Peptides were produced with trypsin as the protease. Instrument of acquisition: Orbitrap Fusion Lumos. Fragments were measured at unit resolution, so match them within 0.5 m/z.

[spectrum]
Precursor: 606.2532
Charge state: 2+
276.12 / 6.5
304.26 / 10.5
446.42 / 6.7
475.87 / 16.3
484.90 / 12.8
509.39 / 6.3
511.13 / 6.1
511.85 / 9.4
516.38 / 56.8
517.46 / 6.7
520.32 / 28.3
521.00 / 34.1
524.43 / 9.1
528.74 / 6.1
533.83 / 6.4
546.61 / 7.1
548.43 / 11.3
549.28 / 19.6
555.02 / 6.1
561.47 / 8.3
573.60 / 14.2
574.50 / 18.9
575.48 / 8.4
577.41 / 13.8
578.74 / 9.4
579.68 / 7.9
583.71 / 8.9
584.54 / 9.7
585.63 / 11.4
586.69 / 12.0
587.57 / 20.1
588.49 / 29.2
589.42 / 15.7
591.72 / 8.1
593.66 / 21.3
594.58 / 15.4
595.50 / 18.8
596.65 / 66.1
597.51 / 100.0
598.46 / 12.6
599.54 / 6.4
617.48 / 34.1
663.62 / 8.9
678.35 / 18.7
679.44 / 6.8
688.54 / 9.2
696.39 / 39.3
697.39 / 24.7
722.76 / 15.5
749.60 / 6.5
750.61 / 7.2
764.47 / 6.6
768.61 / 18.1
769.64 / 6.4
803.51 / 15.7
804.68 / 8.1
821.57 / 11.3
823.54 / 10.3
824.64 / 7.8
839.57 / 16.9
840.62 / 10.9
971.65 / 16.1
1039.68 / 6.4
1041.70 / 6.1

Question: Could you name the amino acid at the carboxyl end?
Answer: Arginine, i.e. R.

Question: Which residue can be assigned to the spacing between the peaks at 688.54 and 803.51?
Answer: The gap equals 114.97 and corresponds to aspartate (D), which has a residue mass of 115.03.

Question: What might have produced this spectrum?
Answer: GGFM(+15.99)DATPDER
Estimated probability: 0.99
Alternatives: none

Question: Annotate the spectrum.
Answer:
304.26: y2
516.38: y4
617.48: y5
688.54: y6
803.51: y7
475.87: y8++
524.43: b5
595.50: b6
696.39: b7
577.41: b6-H2O
678.35: b7-H2O
597.51: p-H2O++
517.46: y4 isotope
679.44: b7-H2O isotope
804.68: y7 isotope

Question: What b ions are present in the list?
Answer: b5, b6 and b7.